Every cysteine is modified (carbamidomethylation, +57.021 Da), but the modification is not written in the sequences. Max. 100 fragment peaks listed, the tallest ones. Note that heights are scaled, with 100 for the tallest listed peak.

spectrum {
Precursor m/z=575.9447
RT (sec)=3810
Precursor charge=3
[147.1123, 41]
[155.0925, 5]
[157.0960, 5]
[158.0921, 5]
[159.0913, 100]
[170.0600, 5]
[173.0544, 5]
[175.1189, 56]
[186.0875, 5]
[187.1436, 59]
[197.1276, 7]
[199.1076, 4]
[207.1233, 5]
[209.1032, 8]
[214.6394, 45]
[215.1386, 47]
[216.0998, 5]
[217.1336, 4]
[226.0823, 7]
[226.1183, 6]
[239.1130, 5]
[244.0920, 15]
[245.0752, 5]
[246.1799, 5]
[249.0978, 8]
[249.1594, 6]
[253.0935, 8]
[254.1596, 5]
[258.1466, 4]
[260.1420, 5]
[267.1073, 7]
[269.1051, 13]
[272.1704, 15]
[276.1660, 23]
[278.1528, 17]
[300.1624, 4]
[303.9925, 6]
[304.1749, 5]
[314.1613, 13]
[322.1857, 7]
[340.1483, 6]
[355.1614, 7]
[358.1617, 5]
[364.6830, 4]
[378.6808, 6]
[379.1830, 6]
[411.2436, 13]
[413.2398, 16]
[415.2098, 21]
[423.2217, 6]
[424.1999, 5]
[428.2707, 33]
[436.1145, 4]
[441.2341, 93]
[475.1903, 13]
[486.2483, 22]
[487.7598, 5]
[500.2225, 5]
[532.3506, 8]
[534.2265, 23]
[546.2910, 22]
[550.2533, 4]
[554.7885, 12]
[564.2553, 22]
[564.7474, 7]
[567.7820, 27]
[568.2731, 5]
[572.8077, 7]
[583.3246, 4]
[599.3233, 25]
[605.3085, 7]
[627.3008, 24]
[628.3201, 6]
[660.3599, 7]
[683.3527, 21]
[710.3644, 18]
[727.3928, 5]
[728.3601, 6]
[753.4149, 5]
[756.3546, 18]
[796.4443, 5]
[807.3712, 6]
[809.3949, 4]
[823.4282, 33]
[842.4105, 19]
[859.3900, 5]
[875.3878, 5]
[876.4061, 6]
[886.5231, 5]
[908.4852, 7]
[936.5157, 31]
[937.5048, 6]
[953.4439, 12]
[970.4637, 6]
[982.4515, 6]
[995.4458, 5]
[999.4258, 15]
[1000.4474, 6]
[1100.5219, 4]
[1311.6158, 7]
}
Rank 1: RFHWEQDQIAHMK, almost certain, 99%
Matched intensity: 38%
Bonds covered: 11 of 12
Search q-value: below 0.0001
Protein match: ATP-binding cassette sub-family F member 2 (ABCF2, Q9UG63)
Protein positions: 327-339
Precursor neutral mass: 1724.812 Da
Stretches of unproven order: R1-F2
Assignments: y1 at 147.1123, y2 at 278.1528, y3 at 415.2098, y4 at 486.2483, y5 at 599.3233, y6 at 727.3928, y7 at 842.4105, y8 at 970.4637, y9++ at 550.2533, b2 at 304.1749, b3 at 441.2341, b4++ at 314.1613, b5 at 756.3546, b5++ at 378.6808, b7 at 999.4258, b7++ at 500.2225, b8++ at 564.2553, b10 at 1311.6158, y2-H2O at 260.1420, y6-NH3 at 710.3644, y8-NH3 at 953.4439, b3-H2O at 423.2217, a3 at 413.2398, a5 at 728.3601, IAH internal at 322.1857, immonium W at 159.0913

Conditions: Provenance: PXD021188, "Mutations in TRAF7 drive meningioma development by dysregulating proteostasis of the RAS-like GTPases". Species sampled: Homo sapiens. Protein digestion was performed with trypsin. MS/MS acquired on Q Exactive HF.